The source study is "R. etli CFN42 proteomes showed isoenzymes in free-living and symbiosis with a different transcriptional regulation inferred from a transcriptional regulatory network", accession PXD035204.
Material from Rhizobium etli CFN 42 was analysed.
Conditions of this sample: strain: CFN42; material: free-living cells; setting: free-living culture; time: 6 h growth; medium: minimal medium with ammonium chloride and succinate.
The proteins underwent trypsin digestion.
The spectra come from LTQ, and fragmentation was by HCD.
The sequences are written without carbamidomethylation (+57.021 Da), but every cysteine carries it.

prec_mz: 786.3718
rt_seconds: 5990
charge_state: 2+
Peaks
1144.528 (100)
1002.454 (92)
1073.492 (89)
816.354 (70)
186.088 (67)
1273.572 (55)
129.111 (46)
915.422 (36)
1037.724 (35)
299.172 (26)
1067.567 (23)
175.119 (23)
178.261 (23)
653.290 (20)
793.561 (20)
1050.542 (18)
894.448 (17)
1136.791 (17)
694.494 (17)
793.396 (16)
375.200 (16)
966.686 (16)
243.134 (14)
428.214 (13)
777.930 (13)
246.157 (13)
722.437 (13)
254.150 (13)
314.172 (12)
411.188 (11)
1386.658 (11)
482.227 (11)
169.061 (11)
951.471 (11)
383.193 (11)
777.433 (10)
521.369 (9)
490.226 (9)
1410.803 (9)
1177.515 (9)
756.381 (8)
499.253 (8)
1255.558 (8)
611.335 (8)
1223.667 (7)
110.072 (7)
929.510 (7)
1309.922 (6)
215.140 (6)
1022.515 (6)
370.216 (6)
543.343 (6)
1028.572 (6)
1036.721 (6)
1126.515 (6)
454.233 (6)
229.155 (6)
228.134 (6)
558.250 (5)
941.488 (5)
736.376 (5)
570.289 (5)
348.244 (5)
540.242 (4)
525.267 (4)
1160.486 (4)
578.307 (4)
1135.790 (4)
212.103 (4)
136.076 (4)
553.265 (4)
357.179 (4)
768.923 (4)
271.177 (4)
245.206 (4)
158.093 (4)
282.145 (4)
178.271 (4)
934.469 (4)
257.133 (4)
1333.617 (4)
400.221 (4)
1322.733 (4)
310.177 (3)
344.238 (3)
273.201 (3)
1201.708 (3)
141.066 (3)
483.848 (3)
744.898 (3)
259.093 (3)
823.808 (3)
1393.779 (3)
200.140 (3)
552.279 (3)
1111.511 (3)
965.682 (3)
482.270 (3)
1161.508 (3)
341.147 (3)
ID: ANLEAASVYYDEAR, secure, 99%
Modified residues: none
Calculated monoisotopic mass: 1570.7264 Da
Error: +1.7 ppm
Explained intensity: 58%
Taxon: Rhizobium etli
Measured neutral mass: 1570.729 Da
Order not shown by the fragments: A1-N2
Fragment annotation: Imm-Y = 136.08; a2 = 158.09; b2-NH3 = 169.06; y1 = 175.12; b2 = 186.09; internal NL-CO = 200.14; internal LE-CO = 215.14; internal NL = 228.13; internal LE = 243.13; y2 = 246.16; a3 = 271.18; b3-NH3 = 282.15; b3 = 299.17; internal LEA = 314.17; internal NLE = 357.18; y3 = 375.20; a4 = 400.22; b4-NH3 = 411.19; b4 = 428.21; b5-NH3 = 482.23; y4 = 490.23; b5 = 499.25; b6-H2O = 552.28; b6-NH3 = 553.27; b6 = 570.29; y5 = 653.29; y6 = 816.35; y7 = 915.42; y8 = 1002.45; y9 = 1073.49; y10-H2O = 1126.52; y10 = 1144.53; y11-H2O = 1255.56; y11 = 1273.57; y12 = 1386.66